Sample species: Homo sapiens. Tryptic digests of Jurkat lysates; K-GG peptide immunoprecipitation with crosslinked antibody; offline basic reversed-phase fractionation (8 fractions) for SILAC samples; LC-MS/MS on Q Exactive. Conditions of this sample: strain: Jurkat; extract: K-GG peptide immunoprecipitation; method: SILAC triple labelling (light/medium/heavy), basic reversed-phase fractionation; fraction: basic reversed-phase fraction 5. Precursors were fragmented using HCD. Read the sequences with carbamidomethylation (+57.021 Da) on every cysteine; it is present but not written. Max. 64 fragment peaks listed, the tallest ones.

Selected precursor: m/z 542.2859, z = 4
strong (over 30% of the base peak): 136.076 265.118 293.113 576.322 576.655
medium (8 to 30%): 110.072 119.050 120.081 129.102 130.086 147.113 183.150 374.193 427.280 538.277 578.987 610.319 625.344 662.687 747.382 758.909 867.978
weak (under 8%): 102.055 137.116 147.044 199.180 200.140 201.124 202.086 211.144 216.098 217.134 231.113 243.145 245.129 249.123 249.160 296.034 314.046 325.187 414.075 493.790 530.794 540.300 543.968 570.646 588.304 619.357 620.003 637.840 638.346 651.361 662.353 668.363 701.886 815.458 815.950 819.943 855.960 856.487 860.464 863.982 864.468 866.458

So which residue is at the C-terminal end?
The residue is lysine (K).

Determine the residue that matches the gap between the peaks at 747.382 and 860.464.
Gap 113.082: leucine or isoleucine (L/I), residue mass 113.084.

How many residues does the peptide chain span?
The peptide is 19 residues long.

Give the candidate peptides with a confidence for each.
YEFPLNKVDSLLHGTFSAK
Chance of being right: 0.99

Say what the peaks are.
102.055 -> immonium E; 110.072 -> immonium H; 120.081 -> immonium F; 129.102 -> y1-H2O; 130.086 -> y1-NH3; 136.076 -> immonium Y; 147.113 -> y1; 183.150 -> internal PL-CO; 200.140 -> y2-H2O; 201.124 -> y2-NH3; 211.144 -> internal PL; 217.134 -> internal FP-CO; 231.113 -> internal TF-H2O; 243.145 -> internal NK; 245.129 -> internal FP; 249.123 -> internal TF; 265.118 -> a2; 293.113 -> b2; 325.187 -> y9³⁺; 374.193 -> y7²⁺; 530.794 -> y10²⁺; 543.968 -> y15³⁺; 576.322 -> y16³⁺; 576.655 -> y16³⁺ 13C; 588.304 -> y11²⁺; 610.319 -> y6; 625.344 -> y17³⁺; 637.840 -> y12²⁺; 638.346 -> y12²⁺ 13C; 668.363 -> y18³⁺; 701.886 -> y13²⁺; 747.382 -> y7; 758.909 -> y14²⁺; 815.458 -> y15²⁺; 860.464 -> y8; 863.982 -> y16²⁺

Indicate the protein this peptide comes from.
tRNA (adenine(58)-N(1))-methyltransferase non-catalytic subunit TRM6 (TRMT6, Q9UJA5), residues 255 to 273.

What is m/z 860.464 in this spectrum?
m/z 860.464 represents y8, namely the last 8 residues (LHGTFSAK), charge 1+.